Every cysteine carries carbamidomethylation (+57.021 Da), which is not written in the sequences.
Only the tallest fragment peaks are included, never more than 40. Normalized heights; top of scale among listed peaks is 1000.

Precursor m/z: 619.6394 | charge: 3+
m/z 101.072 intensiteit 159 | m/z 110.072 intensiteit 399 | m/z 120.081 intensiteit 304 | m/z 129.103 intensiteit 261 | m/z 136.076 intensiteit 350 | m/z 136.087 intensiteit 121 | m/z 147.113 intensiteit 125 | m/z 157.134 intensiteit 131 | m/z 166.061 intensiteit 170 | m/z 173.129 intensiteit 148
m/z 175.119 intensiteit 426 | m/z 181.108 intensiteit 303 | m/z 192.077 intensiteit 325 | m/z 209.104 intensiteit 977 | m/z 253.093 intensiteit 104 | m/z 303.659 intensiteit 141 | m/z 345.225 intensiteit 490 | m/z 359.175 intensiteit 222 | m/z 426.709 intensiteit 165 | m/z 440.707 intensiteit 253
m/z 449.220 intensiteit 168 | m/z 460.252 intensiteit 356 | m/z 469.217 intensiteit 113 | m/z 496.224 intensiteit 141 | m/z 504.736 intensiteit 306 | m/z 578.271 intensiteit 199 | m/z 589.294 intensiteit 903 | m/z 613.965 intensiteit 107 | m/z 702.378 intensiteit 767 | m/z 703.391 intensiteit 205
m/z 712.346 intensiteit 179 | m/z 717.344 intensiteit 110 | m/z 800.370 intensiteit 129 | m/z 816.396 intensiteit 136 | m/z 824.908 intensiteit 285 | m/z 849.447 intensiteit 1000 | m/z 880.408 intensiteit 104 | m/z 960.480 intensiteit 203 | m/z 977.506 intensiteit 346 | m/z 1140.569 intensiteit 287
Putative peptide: AHKDHQYQFLEDAVR, probability 99%
PTMs: none
Chemical formula: C82H121N25O25
Theoretical neutral mass: 1855.8965 Da
Explained intensity: 72%
Backbone bonds with an ion: 8 of 14
Taxon: Homo sapiens
Stretches of unproven order: A1-H2, K3-Q6, L10-E11, A13-V14
Labelled peaks:
m/z 101.072 intensiteit 159 imm Q | m/z 110.072 intensiteit 399 imm H | m/z 120.081 intensiteit 304 imm F | m/z 129.103 intensiteit 261 ? | m/z 136.076 intensiteit 350 imm Y | m/z 136.087 intensiteit 121 ? | m/z 147.113 intensiteit 125 ? | m/z 157.134 intensiteit 131 ? | m/z 166.061 intensiteit 170 ? | m/z 173.129 intensiteit 148 ?
m/z 175.119 intensiteit 426 y(1) | m/z 181.108 intensiteit 303 a(2) | m/z 192.077 intensiteit 325 ? | m/z 209.104 intensiteit 977 b(2) | m/z 253.093 intensiteit 104 int DH | m/z 303.659 intensiteit 141 ? | m/z 345.225 intensiteit 490 y(3) | m/z 359.175 intensiteit 222 b(6)++ | m/z 426.709 intensiteit 165 ? | m/z 440.707 intensiteit 253 b(7)++
m/z 449.220 intensiteit 168 ? | m/z 460.252 intensiteit 356 y(4) | m/z 469.217 intensiteit 113 ? | m/z 496.224 intensiteit 141 b(8)-NH3++ | m/z 504.736 intensiteit 306 b(8)++ | m/z 578.271 intensiteit 199 b(9)++ | m/z 589.294 intensiteit 903 ? | m/z 613.965 intensiteit 107 p-NH3+++ | m/z 702.378 intensiteit 767 y(6) | m/z 703.391 intensiteit 205 ?
m/z 712.346 intensiteit 179 ? | m/z 717.344 intensiteit 110 b(6) | m/z 800.370 intensiteit 129 ? | m/z 816.396 intensiteit 136 y(13)-NH3++ | m/z 824.908 intensiteit 285 y(13)++ | m/z 849.447 intensiteit 1000 y(7) | m/z 880.408 intensiteit 104 b(7) | m/z 960.480 intensiteit 203 y(8)-NH3 | m/z 977.506 intensiteit 346 y(8) | m/z 1140.569 intensiteit 287 y(9)

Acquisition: Species: Homo sapiens. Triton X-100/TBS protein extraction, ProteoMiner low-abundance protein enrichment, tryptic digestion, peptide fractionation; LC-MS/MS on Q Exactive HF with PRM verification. Experimental condition: material: bladder tissue; method: LC-MS/MS, Q Exactive HF. These are HCD spectra.